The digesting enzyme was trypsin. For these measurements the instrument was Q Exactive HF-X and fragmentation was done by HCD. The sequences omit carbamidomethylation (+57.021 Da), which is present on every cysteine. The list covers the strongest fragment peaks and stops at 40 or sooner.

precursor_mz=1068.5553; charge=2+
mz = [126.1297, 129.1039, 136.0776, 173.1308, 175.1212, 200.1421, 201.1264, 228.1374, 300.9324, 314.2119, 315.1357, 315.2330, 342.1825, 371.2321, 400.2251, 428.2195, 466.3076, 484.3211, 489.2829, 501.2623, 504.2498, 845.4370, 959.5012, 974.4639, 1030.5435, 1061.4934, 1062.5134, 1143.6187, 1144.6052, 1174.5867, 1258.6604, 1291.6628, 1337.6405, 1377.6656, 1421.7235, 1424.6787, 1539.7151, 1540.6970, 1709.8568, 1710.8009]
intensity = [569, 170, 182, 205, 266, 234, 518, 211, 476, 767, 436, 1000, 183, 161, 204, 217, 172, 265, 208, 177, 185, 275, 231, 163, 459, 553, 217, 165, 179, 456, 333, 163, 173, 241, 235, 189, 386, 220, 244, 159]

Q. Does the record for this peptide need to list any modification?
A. No, nothing to report.

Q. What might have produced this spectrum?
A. SLLIGIDSYLSENNIEEAR [0.90]

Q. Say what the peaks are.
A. Imm-Y = 136.0776, a2 = 173.1308, y1 = 175.1212, internal-NI-CO = 200.1421, b2 = 201.1264, internal-NI = 228.1374, b3 = 314.2119, internal-NNI = 342.1825, b5-H2O = 466.3076, b5 = 484.3211, y4 = 504.2498, y7 = 845.4370, y17-H2O 2+ = 959.5012, y8 = 974.4639, y9 = 1061.4934, y10 = 1174.5867, y11 = 1337.6405, y12 = 1424.6787, y13 = 1539.7151

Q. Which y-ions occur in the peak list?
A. y1, y4, y7, y8, y9, y10, y11, y12 and y13.

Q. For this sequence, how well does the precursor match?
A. The computed m/z is 1068.5446; the error is therefore +10.0 ppm.

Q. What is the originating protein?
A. GHKL domain-containing protein (CNY62_09155, A0A1D2LXI3, Brochothrix thermosphacta), residues 237 to 255.